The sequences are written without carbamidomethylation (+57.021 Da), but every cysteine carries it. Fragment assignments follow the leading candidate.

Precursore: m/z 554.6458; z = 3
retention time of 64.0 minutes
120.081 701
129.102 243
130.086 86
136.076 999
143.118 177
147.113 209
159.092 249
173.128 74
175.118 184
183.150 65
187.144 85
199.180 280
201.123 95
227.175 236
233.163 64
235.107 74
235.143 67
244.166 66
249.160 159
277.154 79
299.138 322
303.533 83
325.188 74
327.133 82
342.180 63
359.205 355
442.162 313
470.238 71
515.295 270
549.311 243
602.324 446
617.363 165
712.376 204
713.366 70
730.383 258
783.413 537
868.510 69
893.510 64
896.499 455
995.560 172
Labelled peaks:
m/z 175.118: y1+ +R
m/z 359.205: y3+ +PS
m/z 515.295: y5+ +GV
m/z 602.324: y6+ +S
m/z 730.383: y7+ +Q
m/z 227.175: b2+ +LL
m/z 342.180: y3-NH3+
m/z 712.376: y7-H2O+
m/z 713.366: y7-NH3+
m/z 199.180: a2+
m/z 136.076: immonium Y
Possible peptides: {"LLIYAASSLQSGVPSR": "very likely, 90%"}
PTMs: none
Chemical formula: C74H124N20O23
Calculated monoisotopic mass: 1660.9148 Da
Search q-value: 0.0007
Measured neutral mass: 1660.916 Da

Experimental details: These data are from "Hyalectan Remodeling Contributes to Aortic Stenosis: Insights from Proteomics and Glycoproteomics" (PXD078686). In terms of species, the sample is from Homo sapiens. Recorded for this sample: material: aortic valve leaflet; extract: 4 M guanidine hydrochloride extract (core matrisome), deglycosylated. The proteins had been digested by trypsin. Setup: Q Exactive HF, HCD.